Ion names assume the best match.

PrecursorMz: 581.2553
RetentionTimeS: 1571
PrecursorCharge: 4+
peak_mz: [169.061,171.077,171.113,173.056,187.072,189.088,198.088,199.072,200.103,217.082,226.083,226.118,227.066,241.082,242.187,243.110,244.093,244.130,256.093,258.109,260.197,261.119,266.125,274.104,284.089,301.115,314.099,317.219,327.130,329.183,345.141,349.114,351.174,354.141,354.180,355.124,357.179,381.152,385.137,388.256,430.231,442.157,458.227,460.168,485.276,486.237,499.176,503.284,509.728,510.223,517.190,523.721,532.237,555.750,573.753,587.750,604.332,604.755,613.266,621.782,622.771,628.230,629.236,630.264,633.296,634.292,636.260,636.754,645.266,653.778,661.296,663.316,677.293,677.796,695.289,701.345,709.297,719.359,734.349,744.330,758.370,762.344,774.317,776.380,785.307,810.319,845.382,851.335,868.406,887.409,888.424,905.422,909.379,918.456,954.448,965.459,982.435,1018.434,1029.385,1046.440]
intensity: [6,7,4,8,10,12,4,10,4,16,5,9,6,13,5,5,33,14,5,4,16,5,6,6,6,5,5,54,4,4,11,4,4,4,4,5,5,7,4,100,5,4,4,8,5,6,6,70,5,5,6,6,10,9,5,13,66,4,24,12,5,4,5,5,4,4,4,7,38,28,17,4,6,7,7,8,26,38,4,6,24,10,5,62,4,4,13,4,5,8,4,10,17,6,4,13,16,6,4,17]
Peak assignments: y2 at 260.20, y3 at 317.22, y4 at 388.26, y5 at 503.28, y6 at 604.33, y7 at 719.36, y8 at 776.38, y9 at 905.42, b2 at 244.13, b5 at 486.24, b8 at 909.38, b9 at 1046.44, b9(2+) at 523.72, b10(2+) at 587.75, b11(2+) at 645.27, b12(2+) at 709.30, y2-H2O at 242.19, y5-H2O at 485.28, y7-H2O at 701.35, y7-H2O(2+) at 351.17, y8-H2O at 758.37, y9-H2O at 887.41, b2-H2O at 226.12, b3-H2O at 354.18, b11-H2O(2+) at 636.26, b11-NH3(2+) at 636.75, b15-NH3(2+) at 851.34, int EG-H2O at 169.06, int GL at 171.11, int GD at 173.06, int EG at 187.07, int DT-CO at 189.09, int DT-H2O at 199.07, int DT at 217.08, int QGG at 243.11, int DQ at 244.09, int GDT-H2O at 256.09, int QE at 258.11, int HQ at 266.13, int GDT at 274.10, int DQG at 301.12, int TDAG at 345.14, int DAGL at 357.18, int HQD at 381.15
Top candidate: KDQGGYT[+27.9949]MHQDQEGDTDAGLK, probability 65%; another sequence or form, probability 35%
Observed mass: 2320.992 Da

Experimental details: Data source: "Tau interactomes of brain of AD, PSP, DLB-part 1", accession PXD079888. The sample analysed here came from Homo sapiens. Conditions of this sample: material: postmortem brain; clinical group: dementia with Lewy bodies; treatment: pull-down with T18 anti-misfolded tau antibody. The proteins underwent trypsin digestion. Run on Q Exactive, fragmented with HCD.